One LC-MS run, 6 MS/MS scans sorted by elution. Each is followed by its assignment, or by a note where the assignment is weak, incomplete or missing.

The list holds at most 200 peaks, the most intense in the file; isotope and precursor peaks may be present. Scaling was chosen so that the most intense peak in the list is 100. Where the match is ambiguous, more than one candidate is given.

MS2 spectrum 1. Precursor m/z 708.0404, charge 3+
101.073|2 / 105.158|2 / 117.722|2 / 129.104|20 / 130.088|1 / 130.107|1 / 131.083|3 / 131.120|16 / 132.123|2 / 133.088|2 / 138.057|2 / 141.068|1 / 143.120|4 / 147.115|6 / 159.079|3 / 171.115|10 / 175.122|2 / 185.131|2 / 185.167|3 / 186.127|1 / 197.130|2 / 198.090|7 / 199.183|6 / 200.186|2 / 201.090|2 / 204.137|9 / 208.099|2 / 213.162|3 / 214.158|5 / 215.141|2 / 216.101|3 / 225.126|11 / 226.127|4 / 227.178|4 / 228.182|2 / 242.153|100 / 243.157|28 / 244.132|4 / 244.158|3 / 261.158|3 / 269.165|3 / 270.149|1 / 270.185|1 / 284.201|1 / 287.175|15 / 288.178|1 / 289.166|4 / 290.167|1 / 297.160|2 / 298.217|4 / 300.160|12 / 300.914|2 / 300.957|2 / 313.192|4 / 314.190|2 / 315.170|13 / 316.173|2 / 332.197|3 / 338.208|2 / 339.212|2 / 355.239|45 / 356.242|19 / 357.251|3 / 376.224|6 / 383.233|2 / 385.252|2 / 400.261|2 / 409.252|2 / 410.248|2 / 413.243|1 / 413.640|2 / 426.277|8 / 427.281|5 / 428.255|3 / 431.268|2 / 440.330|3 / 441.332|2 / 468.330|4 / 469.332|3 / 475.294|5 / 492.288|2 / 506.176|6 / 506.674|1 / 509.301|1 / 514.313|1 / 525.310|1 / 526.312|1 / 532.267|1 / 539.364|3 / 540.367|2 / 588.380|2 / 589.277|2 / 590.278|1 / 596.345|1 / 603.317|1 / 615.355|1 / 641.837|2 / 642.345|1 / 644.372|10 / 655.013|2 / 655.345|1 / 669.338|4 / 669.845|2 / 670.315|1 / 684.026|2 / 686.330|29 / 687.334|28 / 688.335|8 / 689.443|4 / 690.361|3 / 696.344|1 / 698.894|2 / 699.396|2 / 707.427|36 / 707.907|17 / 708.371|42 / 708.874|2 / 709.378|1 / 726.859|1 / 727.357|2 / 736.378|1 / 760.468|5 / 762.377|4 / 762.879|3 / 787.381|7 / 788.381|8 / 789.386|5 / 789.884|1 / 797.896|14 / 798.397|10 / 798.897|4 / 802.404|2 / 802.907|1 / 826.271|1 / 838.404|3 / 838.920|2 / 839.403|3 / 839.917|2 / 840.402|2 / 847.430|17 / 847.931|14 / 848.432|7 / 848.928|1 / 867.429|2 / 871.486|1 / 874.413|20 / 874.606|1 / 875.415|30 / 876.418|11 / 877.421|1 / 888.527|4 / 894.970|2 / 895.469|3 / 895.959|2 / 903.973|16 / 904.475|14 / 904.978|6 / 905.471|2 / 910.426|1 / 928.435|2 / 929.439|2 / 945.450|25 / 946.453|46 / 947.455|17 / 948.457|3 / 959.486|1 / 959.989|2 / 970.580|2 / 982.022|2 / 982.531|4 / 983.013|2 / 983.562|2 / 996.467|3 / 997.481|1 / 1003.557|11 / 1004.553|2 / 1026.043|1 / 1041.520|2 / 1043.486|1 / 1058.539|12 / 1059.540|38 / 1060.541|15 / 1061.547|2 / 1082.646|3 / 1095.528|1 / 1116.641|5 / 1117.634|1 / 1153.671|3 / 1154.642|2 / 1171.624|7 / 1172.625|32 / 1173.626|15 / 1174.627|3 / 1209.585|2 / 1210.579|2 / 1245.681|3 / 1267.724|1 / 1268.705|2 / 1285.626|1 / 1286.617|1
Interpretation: ASGVIVAADKNVEMNRFDGK via the M+1 peak 0.90
Matched intensity: 20%
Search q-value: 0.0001
Peak assignments:
147.115,y1
204.137,y2
736.378,y6
867.429,y7
996.467,y8
1209.585,y10
669.338,y11^2
726.859,y12^2
762.377,y13^2
797.896,y14^2
847.430,y15^2
903.973,y16^2
982.022,y18^2
655.013,y18^3
684.026,y19^3
159.079,b2
216.101,b3
315.170,b4
428.255,b5
959.486,b18^2
129.104,y1-18
130.088,y1-17
186.127,y2-18
838.920,y15-17^2
894.970,y16-18^2
895.469,y16-17^2
141.068,b2-18
198.090,b3-18
297.160,b4-18
410.248,b5-18
131.083,a2
287.175,a4
400.261,a5
130.107,y1-18 M+1
288.178,a4 M+1
316.173,b4 M+1
655.345,y18^3 M+1
669.845,y11^2 M+1
727.357,y12^2 M+1
762.879,y13^2 M+1
798.397,y14^2 M+1
798.897,y14^2 M+2
847.931,y15^2 M+1
848.432,y15^2 M+2
848.928,y15^2 M+3
904.475,y16^2 M+1
904.978,y16^2 M+2
959.989,b18^2 M+1
982.531,y18^2 M+1
1210.579,y10 M+1

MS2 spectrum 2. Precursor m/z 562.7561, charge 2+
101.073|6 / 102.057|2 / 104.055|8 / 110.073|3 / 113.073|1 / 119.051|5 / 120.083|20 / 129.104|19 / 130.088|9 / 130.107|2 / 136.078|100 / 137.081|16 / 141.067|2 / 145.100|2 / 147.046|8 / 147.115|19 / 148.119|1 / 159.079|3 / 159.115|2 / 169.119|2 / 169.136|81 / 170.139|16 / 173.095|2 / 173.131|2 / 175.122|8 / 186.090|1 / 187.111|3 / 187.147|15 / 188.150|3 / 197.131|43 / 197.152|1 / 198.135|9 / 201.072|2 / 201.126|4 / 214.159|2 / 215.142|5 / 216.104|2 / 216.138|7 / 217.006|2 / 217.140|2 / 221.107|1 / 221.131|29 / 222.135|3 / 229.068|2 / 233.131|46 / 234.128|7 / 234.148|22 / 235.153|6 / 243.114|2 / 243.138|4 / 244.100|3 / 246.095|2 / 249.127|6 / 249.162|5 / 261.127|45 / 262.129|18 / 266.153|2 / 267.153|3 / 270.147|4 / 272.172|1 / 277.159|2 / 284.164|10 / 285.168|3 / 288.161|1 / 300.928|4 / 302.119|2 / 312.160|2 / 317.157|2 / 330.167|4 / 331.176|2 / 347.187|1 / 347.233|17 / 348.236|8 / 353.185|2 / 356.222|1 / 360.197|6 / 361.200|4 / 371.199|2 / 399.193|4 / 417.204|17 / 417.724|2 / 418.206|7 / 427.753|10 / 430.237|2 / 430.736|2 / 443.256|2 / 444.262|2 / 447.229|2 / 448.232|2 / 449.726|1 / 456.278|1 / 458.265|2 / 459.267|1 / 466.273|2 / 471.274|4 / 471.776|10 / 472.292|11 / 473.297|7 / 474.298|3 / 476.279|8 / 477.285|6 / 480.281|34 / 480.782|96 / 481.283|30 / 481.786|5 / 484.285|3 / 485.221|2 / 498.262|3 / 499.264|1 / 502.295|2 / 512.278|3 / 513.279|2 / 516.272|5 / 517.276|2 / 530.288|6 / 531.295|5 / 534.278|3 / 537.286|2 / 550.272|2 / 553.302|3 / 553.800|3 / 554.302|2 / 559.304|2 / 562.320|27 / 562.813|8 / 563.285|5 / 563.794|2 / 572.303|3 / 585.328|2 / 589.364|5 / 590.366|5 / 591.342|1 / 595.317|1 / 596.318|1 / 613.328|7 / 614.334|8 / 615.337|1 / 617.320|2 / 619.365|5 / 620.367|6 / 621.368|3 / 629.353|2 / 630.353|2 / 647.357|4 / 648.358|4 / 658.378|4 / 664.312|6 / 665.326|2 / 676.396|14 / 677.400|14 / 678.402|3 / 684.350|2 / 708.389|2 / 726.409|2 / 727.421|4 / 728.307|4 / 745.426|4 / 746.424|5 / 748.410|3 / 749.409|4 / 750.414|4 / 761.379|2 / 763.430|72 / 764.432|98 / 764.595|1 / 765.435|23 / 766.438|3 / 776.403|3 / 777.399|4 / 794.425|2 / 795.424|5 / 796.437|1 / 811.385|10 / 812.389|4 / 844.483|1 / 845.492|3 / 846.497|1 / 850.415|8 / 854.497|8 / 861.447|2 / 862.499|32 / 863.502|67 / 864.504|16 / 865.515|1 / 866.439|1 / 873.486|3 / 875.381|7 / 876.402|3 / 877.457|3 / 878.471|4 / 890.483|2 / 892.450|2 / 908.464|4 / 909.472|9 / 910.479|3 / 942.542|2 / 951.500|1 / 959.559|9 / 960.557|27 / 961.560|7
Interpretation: unknown

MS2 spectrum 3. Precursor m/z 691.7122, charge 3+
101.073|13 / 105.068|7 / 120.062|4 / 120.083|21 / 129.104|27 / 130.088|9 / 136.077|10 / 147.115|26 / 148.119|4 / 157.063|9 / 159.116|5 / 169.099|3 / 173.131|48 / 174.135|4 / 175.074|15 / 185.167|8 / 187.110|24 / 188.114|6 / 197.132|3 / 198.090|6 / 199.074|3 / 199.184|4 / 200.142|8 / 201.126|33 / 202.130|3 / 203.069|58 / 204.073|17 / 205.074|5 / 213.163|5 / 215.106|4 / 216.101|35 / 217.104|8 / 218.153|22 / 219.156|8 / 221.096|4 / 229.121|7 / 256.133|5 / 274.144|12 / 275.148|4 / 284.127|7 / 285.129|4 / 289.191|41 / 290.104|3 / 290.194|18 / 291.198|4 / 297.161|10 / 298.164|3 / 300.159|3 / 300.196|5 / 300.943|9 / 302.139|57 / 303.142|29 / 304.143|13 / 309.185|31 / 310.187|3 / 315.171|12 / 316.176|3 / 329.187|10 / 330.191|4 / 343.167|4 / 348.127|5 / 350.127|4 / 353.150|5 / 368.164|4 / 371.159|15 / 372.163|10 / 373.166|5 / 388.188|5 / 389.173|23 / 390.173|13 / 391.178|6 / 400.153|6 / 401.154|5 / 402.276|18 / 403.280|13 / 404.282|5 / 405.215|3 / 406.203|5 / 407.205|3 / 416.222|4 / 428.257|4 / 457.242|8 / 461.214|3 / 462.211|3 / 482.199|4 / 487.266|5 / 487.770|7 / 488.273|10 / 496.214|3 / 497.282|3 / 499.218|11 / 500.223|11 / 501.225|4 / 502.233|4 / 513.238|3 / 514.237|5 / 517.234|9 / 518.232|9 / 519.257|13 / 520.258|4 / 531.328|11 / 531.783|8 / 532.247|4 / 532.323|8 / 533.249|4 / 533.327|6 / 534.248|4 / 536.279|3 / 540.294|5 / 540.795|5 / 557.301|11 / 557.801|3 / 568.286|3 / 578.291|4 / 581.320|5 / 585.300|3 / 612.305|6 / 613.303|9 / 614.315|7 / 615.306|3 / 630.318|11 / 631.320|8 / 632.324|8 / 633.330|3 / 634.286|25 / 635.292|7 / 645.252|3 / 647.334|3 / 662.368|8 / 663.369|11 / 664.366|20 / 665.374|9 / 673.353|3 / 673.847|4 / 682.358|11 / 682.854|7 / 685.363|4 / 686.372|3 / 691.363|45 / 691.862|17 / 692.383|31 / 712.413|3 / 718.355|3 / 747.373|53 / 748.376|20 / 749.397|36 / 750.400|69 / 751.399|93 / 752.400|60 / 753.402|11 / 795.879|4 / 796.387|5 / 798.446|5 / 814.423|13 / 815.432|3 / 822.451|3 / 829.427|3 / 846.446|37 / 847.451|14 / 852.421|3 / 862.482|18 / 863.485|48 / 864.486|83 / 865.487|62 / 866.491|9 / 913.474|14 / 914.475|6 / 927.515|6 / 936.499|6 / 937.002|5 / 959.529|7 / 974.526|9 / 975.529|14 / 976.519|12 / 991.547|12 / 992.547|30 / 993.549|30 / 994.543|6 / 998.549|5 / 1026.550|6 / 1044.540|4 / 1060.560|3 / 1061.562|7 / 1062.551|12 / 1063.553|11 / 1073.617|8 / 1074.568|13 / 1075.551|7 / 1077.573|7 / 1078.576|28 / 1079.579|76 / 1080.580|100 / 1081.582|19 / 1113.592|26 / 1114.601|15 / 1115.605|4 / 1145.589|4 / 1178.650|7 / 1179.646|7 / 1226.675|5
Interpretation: SIVEKEQLADIVIDNNGSK via the M+1 peak 0.99
Matched intensity: 21%
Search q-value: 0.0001
Peak assignments:
147.115,y1
405.215,y4
519.257,y5
634.286,y6
747.373,y7
846.446,y8
959.529,y9
1074.568,y10
1145.589,y11
822.451,y15^2
936.499,y17^2
662.368,y18^3
201.126,b2
300.196,b3
927.515,b8
998.549,b9
1113.592,b10
557.301,b10^2
1226.675,b11
663.369,b12^2
129.104,y1-18
130.088,y1-17
274.144,y3-17
388.188,y4-17
829.427,y8-17
749.397,y14-18^2
173.131,a2
685.363,precursor-18^3
101.073,immonium Q
148.119,y1 M+1
174.135,a2 M+1
202.130,b2 M+1
275.148,y3-17 M+1
520.258,y5 M+1
557.801,b10^2 M+1
635.292,y6 M+1
748.376,y7 M+1
847.451,y8 M+1
937.002,y17^2 M+1
1114.601,b10 M+1
1115.605,b10 M+2

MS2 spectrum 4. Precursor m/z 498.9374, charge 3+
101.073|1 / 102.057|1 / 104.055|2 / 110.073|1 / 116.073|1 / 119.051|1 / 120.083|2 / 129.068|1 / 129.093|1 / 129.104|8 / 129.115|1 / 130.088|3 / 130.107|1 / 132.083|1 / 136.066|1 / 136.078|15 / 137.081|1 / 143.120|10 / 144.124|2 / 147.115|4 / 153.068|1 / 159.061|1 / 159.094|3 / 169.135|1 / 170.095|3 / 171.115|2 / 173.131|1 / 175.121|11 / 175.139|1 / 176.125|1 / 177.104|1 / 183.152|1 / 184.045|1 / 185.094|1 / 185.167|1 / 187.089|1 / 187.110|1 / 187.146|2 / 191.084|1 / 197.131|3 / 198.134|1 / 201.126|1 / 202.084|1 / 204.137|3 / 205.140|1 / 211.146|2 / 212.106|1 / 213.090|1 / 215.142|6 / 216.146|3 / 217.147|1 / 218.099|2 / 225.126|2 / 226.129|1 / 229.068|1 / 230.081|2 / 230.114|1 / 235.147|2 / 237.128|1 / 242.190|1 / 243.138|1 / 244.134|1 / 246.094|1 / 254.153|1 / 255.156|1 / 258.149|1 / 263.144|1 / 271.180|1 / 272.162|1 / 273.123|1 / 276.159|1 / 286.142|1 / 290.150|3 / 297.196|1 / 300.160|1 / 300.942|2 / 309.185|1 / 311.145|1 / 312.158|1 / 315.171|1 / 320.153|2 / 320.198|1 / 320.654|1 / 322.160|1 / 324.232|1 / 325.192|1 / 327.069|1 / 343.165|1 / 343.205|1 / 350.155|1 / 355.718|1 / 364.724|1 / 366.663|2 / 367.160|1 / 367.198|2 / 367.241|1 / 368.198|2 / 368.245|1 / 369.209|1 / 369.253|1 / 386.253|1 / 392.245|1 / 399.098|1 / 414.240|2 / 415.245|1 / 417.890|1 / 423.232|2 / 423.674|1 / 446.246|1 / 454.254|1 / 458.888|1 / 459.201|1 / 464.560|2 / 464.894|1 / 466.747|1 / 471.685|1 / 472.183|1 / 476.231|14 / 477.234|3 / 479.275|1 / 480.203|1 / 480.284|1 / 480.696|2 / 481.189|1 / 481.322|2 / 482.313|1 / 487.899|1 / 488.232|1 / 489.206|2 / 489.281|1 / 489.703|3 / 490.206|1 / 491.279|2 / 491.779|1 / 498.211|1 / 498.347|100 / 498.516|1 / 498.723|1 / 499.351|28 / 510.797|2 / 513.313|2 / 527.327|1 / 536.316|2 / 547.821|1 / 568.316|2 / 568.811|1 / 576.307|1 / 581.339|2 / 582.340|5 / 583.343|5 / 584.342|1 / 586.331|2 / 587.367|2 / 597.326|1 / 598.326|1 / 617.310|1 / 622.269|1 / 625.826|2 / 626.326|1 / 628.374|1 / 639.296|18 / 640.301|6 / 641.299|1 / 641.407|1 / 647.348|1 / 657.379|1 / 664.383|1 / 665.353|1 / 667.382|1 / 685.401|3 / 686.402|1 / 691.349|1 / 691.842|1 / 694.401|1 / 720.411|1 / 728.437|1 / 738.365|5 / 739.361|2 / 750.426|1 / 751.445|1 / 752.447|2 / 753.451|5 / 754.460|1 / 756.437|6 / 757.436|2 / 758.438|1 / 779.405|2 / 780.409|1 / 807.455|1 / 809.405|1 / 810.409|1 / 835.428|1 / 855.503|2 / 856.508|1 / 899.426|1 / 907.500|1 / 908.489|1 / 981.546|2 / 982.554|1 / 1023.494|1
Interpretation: GATIKDVAVYWDR via the M+1 peak 0.99
Matched intensity: 26%
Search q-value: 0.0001
Peak assignments:
175.121,y1
290.150,y2
476.231,y3
639.296,y4
320.153,y4^2
738.365,y5
809.405,y6
908.489,y7
1023.494,y8
576.307,y9^2
129.068,b2
230.114,b3
343.205,b4
586.331,b6
685.401,b7
756.437,b8
855.503,b9
273.123,y2-17
459.201,y3-17
622.269,y4-17
311.145,y4-18^2
212.106,b3-18
325.192,b4-18
568.316,b6-18
667.382,b7-18
101.073,a2
728.437,a8
286.142,int DVA
414.240,int KDVA
129.115,immonium R
136.078,immonium Y
159.094,immonium W
137.081,immonium Y M+1
176.125,y1 M+1
320.654,y4^2 M+1
415.245,int KDVA M+1
477.234,y3 M+1
640.301,y4 M+1
641.299,y4 M+2
686.402,b7 M+1
757.436,b8 M+1
758.438,b8 M+2
810.409,y6 M+1
856.508,b9 M+1

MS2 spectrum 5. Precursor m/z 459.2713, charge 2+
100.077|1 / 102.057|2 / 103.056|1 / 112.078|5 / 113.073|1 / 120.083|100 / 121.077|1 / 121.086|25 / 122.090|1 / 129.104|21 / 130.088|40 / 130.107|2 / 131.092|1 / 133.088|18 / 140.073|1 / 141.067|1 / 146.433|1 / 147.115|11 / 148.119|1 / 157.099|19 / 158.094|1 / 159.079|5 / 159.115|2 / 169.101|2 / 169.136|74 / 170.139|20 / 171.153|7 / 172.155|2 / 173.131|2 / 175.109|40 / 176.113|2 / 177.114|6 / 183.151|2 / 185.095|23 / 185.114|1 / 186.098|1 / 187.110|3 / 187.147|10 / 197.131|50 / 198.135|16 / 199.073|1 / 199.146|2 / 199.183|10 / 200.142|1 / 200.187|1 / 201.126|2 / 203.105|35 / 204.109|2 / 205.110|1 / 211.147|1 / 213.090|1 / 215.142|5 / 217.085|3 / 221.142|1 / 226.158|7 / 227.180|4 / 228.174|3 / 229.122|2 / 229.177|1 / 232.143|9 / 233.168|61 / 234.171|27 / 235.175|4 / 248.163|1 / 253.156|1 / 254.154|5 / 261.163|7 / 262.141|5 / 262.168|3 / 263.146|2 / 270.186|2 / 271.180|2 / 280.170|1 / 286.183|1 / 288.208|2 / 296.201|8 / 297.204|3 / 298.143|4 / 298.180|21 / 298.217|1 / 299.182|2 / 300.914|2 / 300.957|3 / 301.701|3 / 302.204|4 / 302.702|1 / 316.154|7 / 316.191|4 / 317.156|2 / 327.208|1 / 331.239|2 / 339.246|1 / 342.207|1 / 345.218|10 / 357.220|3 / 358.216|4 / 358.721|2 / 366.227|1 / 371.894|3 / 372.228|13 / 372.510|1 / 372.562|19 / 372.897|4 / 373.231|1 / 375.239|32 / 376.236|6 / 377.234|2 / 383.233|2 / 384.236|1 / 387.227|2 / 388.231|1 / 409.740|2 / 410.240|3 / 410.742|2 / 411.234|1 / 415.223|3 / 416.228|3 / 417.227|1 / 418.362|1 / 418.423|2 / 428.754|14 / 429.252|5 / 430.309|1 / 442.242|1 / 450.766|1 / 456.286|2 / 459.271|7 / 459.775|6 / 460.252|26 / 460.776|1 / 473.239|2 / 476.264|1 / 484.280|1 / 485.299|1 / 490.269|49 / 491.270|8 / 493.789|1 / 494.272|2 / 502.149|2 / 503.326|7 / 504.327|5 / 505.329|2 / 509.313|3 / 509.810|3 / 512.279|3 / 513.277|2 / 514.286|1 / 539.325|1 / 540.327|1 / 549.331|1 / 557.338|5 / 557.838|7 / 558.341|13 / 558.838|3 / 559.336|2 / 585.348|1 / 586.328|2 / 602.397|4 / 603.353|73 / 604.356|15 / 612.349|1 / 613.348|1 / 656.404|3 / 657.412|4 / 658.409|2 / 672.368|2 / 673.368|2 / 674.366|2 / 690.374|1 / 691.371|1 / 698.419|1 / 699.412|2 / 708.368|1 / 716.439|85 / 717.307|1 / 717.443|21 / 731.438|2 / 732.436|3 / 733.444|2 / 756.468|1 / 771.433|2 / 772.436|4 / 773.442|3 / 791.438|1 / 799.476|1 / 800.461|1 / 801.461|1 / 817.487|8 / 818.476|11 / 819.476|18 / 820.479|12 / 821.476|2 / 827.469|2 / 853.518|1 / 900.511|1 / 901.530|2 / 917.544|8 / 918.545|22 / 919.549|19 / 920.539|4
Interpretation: VSEVKLDK 0.70
Peak assignments:
147.115,y1
262.141,y2
503.326,y4
602.397,y5
301.701,y5^2
731.438,y6
366.227,y6^2
818.476,y7
409.740,y7^2
187.110,b2
316.154,b3
415.223,b4
656.404,b6
771.433,b7
129.104,y1-18
130.088,y1-17
357.220,y3-18
800.461,y7-18
169.101,b2-18
298.143,b3-18
159.115,a2
387.227,a4
450.766,precursor-17^2
459.271,precursor^2
917.544,precursor
102.057,immonium E
130.107,y1-18 M+1
131.092,y1-17 M+1
148.119,y1 M+1
263.146,y2 M+1
317.156,b3 M+1
459.775,precursor^2 M+1
801.461,y7-18 M+1

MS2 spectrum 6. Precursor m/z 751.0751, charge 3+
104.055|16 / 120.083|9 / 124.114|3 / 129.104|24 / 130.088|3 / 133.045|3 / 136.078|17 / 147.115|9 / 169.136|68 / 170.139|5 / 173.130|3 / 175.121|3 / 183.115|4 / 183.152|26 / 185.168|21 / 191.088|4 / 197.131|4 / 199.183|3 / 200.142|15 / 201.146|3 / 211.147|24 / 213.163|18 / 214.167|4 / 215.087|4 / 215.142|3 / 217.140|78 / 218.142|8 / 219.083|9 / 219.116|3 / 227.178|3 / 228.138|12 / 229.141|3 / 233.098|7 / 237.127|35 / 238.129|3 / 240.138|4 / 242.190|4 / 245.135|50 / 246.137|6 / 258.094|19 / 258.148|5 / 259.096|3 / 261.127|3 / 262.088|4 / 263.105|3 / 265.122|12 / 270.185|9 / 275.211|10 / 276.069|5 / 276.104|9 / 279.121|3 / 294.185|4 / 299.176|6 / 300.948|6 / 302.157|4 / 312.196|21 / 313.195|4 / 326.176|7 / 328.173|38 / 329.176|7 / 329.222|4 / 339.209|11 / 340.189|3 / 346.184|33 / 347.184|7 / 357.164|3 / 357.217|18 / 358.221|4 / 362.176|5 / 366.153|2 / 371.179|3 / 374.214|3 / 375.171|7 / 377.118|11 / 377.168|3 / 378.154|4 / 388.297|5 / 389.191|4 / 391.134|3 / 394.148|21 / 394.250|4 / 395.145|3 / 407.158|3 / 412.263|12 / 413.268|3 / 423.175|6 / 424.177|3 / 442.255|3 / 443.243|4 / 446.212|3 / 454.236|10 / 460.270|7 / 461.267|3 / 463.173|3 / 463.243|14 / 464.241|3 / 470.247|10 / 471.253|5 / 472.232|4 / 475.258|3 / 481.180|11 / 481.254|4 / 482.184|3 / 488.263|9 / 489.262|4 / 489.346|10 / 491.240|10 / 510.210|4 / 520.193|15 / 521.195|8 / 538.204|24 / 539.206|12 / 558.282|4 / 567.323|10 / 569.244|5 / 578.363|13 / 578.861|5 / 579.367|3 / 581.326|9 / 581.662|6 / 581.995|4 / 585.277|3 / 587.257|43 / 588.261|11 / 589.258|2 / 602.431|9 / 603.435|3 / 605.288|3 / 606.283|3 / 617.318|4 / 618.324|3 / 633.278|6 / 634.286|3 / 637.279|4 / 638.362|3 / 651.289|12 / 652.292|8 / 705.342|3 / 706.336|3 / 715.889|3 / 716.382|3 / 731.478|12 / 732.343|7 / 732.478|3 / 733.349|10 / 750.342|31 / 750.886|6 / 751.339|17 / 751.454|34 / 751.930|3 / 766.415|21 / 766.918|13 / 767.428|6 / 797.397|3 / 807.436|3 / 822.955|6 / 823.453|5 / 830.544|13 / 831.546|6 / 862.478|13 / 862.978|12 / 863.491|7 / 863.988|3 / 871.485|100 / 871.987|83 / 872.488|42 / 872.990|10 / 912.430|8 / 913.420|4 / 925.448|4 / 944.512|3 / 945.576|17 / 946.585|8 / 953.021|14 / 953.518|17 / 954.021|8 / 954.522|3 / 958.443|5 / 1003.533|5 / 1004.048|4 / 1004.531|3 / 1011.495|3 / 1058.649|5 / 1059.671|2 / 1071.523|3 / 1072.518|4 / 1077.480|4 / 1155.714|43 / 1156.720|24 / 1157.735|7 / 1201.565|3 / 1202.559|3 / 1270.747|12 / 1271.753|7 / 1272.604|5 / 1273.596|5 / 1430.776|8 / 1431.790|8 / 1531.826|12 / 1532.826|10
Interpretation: LMTYPLTC[+57.0215]DPLDVELTLKK via the M+1 peak 0.99
Matched intensity: 57%
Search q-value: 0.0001
Peak assignments:
147.115,y1
275.211,y2
388.297,y3
489.346,y4
602.431,y5
731.478,y6
830.544,y7
945.576,y8
1155.714,y10
578.363,y10^2
1270.747,y11
1430.776,y12
715.889,y12^2
1531.826,y13
766.415,y13^2
822.955,y14^2
871.485,y15^2
953.021,y16^2
245.135,b2
346.184,b3
129.104,y1-18
130.088,y1-17
862.478,y15-18^2
944.512,y16-17^2
328.173,b3-18
491.240,b4-18
1077.480,b9-18
217.140,a2
183.152,int PL-28
197.131,int LT-18
211.147,int PL
215.087,int MT-18
215.142,int LT
233.098,int MT
237.127,int TY-28
242.190,int LK
261.127,int YP
262.088,int TC[+57.0215]
265.122,int TY
276.069,int C[+57.0215]D
294.185,int PLT-18
312.196,int PLT
326.176,int DPL
362.176,int TYP
374.214,int YPL
377.118,int TC[+57.0215]D
472.232,int PLTC[+57.0215]
475.258,int TYPL
587.257,int PLTC[+57.0215]D
104.055,immonium M
133.045,immonium C(cam)
136.078,immonium Y
218.142,a2 M+1
238.129,int TY-28 M+1
246.137,b2 M+1
329.176,b3-18 M+1
347.184,b3 M+1
578.861,y10^2 M+1
579.367,y10^2 M+2
588.261,int PLTC[+57.0215]D M+1
603.435,y5 M+1
732.478,y6 M+1
766.918,y13^2 M+1
823.453,y14^2 M+1
831.546,y7 M+1
862.978,y15-18^2 M+1
871.987,y15^2 M+1
872.488,y15^2 M+2
872.990,y15^2 M+3
946.585,y8 M+1
953.518,y16^2 M+1
954.021,y16^2 M+2
954.522,y16^2 M+3
1156.720,y10 M+1
1271.753,y11 M+1
1431.790,y12 M+1
1532.826,y13 M+1

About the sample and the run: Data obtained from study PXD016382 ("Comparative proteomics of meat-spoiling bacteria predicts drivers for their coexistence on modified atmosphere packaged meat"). Sample conditions: material: bacterial cells; medium: meat simulation medium; time: exponential growth phase. The enzyme used for digestion was trypsin. The mass spectrometer used was Q Exactive HF-X, with HCD as the fragmentation method.